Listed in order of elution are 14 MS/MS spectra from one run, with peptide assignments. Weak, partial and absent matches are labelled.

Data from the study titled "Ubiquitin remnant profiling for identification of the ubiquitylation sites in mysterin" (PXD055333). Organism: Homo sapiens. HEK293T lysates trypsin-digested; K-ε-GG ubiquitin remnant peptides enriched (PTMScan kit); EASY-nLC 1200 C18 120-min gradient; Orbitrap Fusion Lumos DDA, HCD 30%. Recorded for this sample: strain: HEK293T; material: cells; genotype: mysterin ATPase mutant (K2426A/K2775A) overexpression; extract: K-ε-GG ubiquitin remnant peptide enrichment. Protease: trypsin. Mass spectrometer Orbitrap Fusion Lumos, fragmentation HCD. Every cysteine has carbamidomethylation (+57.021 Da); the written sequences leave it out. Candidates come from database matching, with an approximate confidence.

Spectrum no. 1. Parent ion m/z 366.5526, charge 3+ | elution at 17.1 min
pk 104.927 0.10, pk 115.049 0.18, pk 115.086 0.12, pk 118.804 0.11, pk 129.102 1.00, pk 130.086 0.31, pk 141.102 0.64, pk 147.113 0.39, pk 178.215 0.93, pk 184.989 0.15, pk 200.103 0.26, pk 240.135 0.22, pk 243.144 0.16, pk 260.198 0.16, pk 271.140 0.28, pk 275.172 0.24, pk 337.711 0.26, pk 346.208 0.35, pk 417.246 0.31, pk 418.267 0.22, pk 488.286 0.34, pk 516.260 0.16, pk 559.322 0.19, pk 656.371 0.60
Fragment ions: 129.102 -> y_1-H2O; 656.371 -> y_8; 147.113 -> y_1; 346.208 -> y_4; 488.286 -> y_6; 417.246 -> y_5; 130.086 -> y_1-NH3; 271.140 -> internal-AAAG; 200.103 -> internal-AAG; 275.172 -> y_3; 240.135 -> internal-PAA; 559.322 -> y_7
Assignment: AK[+114.0429]KPAAAAGAK (prob. 60%); or AKK[+114.0429]PAAAAGAK (prob. 35%)

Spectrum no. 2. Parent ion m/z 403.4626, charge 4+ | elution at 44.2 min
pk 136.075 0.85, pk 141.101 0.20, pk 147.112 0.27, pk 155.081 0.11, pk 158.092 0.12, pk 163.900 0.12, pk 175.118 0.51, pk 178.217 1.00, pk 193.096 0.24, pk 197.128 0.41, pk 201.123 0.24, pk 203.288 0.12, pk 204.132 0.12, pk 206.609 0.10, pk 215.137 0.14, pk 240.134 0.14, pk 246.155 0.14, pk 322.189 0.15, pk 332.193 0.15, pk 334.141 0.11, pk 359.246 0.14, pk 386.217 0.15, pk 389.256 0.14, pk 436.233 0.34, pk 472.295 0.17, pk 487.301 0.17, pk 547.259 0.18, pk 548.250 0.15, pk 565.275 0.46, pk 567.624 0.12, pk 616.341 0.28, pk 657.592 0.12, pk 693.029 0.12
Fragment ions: 136.075 -> imm Y; 175.118 -> y_1; 616.341 -> y_5; 487.301 -> y_4; 359.246 -> y_3; 246.155 -> y_2; 240.134 -> b_2-NH3; 158.092 -> y_1-NH3; 334.141 -> internal-DAF
Assignment: KQDAFYK[+114.0429]EQLAR (prob. 75%); or K[+114.0429]QDAFYKEQLAR (prob. 15%)

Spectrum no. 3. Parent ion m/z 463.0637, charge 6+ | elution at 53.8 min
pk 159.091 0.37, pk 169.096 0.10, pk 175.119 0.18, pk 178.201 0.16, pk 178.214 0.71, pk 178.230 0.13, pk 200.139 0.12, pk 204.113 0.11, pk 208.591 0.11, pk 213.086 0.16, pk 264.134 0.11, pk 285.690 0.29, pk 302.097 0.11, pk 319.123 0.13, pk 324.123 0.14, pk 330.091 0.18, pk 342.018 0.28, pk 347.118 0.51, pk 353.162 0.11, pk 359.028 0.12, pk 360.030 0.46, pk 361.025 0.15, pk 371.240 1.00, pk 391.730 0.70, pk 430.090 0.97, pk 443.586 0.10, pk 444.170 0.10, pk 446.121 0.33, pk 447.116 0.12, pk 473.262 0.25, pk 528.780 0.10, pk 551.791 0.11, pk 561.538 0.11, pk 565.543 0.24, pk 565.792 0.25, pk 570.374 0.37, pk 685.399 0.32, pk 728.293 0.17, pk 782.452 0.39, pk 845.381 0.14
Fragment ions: 371.240 -> y_3; 391.730 -> y_7++; 347.118 -> b_2; 782.452 -> y_7; 159.091 -> imm W; 570.374 -> y_5; 685.399 -> y_6; 285.690 -> y_5++; 473.262 -> y_8++; 175.119 -> y_1; 213.086 -> internal-PD; 319.123 -> a_2; 200.139 -> internal-AK; 444.170 -> b_3; 528.780 -> y_9-NH3++; 169.096 -> internal-PA
Assignment: WCPAPDCHHVVK[+114.0429]VQYPDAKPVR (prob. 90%)

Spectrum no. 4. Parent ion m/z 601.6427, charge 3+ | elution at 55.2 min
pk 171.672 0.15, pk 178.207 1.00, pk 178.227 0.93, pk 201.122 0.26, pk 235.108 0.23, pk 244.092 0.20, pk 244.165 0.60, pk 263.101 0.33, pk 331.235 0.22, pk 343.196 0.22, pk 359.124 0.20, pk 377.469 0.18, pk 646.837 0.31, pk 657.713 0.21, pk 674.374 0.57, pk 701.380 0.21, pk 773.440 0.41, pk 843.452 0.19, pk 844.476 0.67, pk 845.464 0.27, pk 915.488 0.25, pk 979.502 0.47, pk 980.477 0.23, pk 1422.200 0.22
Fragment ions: 844.476 -> y_8; 244.165 -> y_2; 674.374 -> y_6; 773.440 -> y_7; 701.380 -> y_12++
Assignment: ASNEDVTK[+114.0429]AVDITTPK (prob. 90%)

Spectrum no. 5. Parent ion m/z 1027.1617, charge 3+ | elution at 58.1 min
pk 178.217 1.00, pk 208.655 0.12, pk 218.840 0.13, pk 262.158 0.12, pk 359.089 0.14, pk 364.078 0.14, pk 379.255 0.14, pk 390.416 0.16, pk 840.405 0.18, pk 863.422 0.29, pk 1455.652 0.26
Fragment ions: 863.422 -> y_8; 1455.652 -> y_14; 840.405 -> b_7
Assignment: THTCQVIIENVSK[+114.0429]STSTSEPTTGCSLK (prob. 60%)

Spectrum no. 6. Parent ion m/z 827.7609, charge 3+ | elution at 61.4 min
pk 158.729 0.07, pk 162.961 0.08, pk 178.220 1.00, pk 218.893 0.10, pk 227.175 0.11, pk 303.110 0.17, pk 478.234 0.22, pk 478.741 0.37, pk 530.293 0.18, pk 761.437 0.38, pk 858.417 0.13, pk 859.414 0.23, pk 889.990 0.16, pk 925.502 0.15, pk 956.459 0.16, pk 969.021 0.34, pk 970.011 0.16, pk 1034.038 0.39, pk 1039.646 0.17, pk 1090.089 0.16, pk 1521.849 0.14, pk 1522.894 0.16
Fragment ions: 761.437 -> y_13++; 969.021 -> y_17++; 1039.646 -> y_8; 303.110 -> b_3; 1090.089 -> y_19++; 889.990 -> y_15++; 925.502 -> y_16++; 1521.849 -> y_13
Assignment: AACLESAQEPAGAWGNK[+114.0429]IRPIK (prob. 80%); or AACLESAQEPAGAWGNKIRPIK[+114.0429] (prob. 10%)

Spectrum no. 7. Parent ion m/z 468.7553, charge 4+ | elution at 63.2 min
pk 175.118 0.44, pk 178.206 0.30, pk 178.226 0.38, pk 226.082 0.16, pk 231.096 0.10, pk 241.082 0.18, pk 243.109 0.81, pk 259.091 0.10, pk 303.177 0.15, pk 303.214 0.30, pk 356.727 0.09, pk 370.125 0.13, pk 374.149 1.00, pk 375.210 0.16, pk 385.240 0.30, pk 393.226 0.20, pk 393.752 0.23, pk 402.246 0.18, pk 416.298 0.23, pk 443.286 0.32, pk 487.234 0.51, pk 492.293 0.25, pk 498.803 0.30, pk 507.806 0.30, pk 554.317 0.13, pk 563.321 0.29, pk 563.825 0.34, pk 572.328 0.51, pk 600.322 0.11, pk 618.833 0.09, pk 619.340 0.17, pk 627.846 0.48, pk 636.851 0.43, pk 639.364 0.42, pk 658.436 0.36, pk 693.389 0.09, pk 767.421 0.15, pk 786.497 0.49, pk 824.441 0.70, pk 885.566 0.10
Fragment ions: 374.149 -> b_3; 243.109 -> b_2; 572.328 -> y_8++; 487.234 -> b_4; 786.497 -> y_5; 627.846 -> y_9-H2O++; 175.118 -> y_1; 636.851 -> y_9++; 658.436 -> y_4; 563.825 -> y_8-H2O++ M+1; 443.286 -> y_6++; 303.214 -> y_2; 385.240 -> y_5-NH3++; 498.803 -> y_7-H2O++; 507.806 -> y_7++; 563.321 -> y_8-H2O++; 416.298 -> y_3; 393.752 -> y_5++; 241.082 -> internal-EE-H2O; 226.082 -> b_2-NH3; 600.322 -> b_5; 231.096 -> internal-EE-CO; 259.091 -> internal-EE; 885.566 -> y_6; 693.389 -> y_10++
Assignment: NQMLIEEEVQK[+114.0429]LKR (prob. 99%)

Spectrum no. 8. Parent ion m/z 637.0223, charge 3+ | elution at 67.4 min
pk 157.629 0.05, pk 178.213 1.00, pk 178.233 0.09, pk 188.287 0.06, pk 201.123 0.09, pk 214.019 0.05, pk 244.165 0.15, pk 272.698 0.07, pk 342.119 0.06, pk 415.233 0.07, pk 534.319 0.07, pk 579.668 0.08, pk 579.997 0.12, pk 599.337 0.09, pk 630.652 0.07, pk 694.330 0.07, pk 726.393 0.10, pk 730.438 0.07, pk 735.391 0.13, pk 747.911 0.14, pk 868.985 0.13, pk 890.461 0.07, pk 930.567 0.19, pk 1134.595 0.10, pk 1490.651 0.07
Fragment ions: 930.567 -> y_8; 747.911 -> y_13++; 868.985 -> y_14++; 415.233 -> b_3; 730.438 -> y_6; 534.319 -> y_9++
Assignment: TAK[+114.0429]EQGIHSLEVLITR (prob. 90%)

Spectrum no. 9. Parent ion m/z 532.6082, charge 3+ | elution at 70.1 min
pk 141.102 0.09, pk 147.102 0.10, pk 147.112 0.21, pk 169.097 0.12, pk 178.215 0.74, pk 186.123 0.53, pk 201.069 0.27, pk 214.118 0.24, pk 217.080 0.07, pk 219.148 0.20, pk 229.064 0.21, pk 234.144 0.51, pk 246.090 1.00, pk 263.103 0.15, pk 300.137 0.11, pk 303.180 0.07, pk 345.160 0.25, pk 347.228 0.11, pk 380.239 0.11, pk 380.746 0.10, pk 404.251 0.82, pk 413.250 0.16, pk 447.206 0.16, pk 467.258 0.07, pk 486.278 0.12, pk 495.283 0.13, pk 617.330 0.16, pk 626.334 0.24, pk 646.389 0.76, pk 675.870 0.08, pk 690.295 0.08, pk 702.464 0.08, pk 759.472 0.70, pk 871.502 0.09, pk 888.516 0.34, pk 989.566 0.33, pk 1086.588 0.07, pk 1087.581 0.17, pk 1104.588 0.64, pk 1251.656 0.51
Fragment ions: 246.090 -> b_2; 404.251 -> y_4; 646.389 -> y_5; 759.472 -> y_6; 1104.588 -> y_9; 186.123 -> internal-NV-CO; 234.144 -> y_2; 1251.656 -> y_10; 888.516 -> y_7; 989.566 -> y_8; 345.160 -> b_3; 214.118 -> internal-NV; 626.334 -> y_10++; 147.112 -> y_1; 229.064 -> b_2-NH3; 413.250 -> internal-LK[+114.0429]G; 617.330 -> y_10-H2O++; 263.103 -> internal-FD; 495.283 -> y_8++; 486.278 -> y_8-H2O++; 380.239 -> y_6++; 347.228 -> y_3; 675.870 -> y_11++; 690.295 -> b_6-H2O; 1086.588 -> y_9-H2O; 217.080 -> internal-DT
Assignment: MNVFDTELK[+114.0429]GLSK (prob. 99%)

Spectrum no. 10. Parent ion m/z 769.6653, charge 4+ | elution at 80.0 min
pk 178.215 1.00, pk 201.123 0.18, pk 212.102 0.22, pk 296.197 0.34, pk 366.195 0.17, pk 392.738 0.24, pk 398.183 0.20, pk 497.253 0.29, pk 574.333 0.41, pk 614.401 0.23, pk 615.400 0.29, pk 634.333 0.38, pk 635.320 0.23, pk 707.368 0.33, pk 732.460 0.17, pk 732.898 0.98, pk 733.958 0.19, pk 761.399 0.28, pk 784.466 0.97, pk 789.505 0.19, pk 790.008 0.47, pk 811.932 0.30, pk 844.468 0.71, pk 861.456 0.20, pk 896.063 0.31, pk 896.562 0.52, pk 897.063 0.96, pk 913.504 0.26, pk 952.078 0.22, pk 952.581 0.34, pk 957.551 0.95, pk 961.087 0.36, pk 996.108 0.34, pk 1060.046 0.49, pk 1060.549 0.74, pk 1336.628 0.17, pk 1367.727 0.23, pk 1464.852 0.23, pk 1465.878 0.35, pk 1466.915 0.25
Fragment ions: 732.898 -> y_13++; 784.466 -> y_8; 957.551 -> b_10; 1060.549 -> y_20++ M+1; 844.468 -> b_9; 1060.046 -> y_20++; 574.333 -> y_6; 634.333 -> b_7; 811.932 -> y_15++; 497.253 -> internal-PGGWV; 761.399 -> y_14++; 913.504 -> y_9; 392.738 -> y_8++; 1367.727 -> y_12; 212.102 -> internal-PGG; 398.183 -> internal-PGGW; 861.456 -> y_16++; 201.123 -> b_2; 366.195 -> b_8++
Assignment: LSPGHAAPLLPGGWVTGPPDK[+114.0429]EPLGSAIAR (prob. 90%)

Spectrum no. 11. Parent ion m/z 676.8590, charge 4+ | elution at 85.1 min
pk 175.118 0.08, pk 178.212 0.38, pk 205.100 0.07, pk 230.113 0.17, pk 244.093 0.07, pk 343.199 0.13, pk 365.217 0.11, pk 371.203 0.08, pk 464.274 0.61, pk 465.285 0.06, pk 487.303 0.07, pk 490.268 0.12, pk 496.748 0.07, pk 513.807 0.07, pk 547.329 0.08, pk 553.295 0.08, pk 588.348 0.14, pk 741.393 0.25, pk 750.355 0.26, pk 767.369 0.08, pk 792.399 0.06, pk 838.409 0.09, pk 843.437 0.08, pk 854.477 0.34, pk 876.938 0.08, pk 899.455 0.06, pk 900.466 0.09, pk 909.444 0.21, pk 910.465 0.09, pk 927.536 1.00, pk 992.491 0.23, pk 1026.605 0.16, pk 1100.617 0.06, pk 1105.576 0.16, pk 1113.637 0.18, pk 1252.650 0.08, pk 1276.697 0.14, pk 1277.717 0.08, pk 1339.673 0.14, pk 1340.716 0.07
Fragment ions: 741.393 -> b_7-NH3; 992.491 -> b_9; 1105.576 -> b_10; 490.268 -> y_12+++; 175.118 -> y_1; 371.203 -> b_7-NH3++; 553.295 -> b_10++; 547.329 -> y_5; 496.748 -> b_9++; 1340.716 -> y_11
Assignment: KMALNSLM[+15.9949]SLMKLM[+15.9949]GPK[+114.0429]HVSSVR (prob. 55%); or KM[+15.9949]ALNSLMSLMKLM[+15.9949]GPK[+114.0429]HVSSVR (prob. 25%)

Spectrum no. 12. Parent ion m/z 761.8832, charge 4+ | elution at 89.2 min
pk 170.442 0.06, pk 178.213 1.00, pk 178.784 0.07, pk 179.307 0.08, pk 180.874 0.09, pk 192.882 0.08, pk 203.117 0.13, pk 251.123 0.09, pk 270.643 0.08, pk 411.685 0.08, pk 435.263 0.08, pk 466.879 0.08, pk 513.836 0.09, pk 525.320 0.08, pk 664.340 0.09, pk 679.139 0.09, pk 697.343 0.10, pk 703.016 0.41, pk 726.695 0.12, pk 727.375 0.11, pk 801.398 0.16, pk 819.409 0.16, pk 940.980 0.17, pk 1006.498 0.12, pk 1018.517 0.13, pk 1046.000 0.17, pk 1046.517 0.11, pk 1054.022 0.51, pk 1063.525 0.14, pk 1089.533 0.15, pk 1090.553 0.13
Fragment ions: 1054.022 -> y_17++; 703.016 -> y_17+++; 940.980 -> y_15++; 819.409 -> y_12++; 801.398 -> y_6; 1089.533 -> y_18++; 1063.525 -> y_8; 1018.517 -> b_9-NH3; 726.695 -> y_18+++; 1046.517 -> y_8-NH3; 251.123 -> a_2; 664.340 -> y_5; 435.263 -> y_3
Assignment: FMQTFVLAPEGSVANK[+114.0429]FYVHNDIFR (prob. 90%)

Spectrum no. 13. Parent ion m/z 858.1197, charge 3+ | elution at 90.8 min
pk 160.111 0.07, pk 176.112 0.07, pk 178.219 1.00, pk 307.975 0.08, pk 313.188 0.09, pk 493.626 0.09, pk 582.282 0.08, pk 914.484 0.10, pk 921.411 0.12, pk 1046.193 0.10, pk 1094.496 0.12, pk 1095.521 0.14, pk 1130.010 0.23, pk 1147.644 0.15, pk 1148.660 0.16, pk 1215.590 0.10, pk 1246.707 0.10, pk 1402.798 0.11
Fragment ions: 1147.644 -> y_9; 1402.798 -> y_12; 914.484 -> y_16++; 1246.707 -> y_10
Assignment: GMSLNLEPDNVGVVVFGNDK[+114.0429]LIK (prob. 50%); or GMSLNLEPDNVGVVVFGNDKLIK[+114.0429] (prob. 10%)

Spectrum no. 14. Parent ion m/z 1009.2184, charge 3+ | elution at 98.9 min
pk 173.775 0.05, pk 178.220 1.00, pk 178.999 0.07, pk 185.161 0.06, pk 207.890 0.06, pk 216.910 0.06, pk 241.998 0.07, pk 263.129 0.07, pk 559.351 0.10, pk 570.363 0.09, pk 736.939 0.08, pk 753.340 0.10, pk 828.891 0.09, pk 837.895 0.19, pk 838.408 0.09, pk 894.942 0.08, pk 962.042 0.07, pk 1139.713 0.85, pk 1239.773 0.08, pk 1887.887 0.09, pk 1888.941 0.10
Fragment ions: 1139.713 -> y_10; 837.895 -> b_15++; 559.351 -> y_4; 828.891 -> b_15-H2O++; 570.363 -> y_10++
Assignment: AFSEADMERPLQELGLVPSAVLIVAK[+114.0429]K (prob. 50%); or AFSEADMERPLQELGLVPSAVLIVAKK[+114.0429] (prob. 5%)